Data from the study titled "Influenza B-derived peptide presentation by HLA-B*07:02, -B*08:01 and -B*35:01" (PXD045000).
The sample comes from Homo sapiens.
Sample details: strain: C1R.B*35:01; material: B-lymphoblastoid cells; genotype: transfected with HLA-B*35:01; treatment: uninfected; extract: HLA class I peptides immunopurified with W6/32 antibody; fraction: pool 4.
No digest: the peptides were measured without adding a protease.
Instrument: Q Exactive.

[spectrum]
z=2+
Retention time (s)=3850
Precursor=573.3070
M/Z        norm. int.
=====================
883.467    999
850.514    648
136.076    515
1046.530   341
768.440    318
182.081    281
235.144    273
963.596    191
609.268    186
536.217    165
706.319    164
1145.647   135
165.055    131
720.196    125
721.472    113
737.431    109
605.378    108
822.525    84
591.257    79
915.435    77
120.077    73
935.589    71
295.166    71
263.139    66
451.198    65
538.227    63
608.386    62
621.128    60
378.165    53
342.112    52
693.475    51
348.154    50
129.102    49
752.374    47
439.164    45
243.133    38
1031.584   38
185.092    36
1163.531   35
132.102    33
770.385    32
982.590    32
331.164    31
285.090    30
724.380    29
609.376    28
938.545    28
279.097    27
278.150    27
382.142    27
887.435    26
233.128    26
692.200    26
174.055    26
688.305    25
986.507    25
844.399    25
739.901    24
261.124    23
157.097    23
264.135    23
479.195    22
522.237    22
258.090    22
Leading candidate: VYDYFRAVL [99%]
Molecular formula: C56H80N12O14
Mass error: +6.8 ppm
Matched intensity: 43%
Backbone bonds with an ion: 7 of 8
Source protein: Protein farnesyltransferase/geranylgeranyltransferase type-1 subunit alpha (FNTA, P49354)
Residues: 99-107
Fragment assignments: 883.467 (y7) | 136.076 (imm. Y) | 1046.530 (y8) | 768.440 (y6) | 235.144 (a2) | 605.378 (y5) | 915.435 (b7) | 263.139 (b2) | 378.165 (b3) | 132.102 (y1) | 279.097 (internal-YD) | 887.435 (a7) | 844.399 (b6)